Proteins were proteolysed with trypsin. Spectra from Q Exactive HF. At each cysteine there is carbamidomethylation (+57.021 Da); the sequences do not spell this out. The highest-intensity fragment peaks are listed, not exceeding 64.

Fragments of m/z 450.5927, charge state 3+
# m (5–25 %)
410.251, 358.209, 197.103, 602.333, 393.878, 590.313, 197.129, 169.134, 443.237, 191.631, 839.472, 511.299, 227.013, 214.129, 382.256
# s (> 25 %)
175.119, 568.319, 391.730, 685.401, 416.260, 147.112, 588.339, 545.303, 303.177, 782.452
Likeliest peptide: GRPVTGPGN[+0.9840]RPLK
Confidence: strong
Formula: C58H100N20O17
Error: -0.9 ppm
Observed mass: 1348.756 Da
Order not shown by the fragments: G1-R2, P3-V4, G8-L12
Peak assignments:
b6 568.32
y7++ 391.73
y6 685.40
y1 147.11
y7 782.45
b4 410.25
b2-NH3 197.10
b12++ 602.33
int(PV) 197.13
int(PV-CO) 169.13
y8 839.47
b5 511.30
b2 214.13
a4 382.26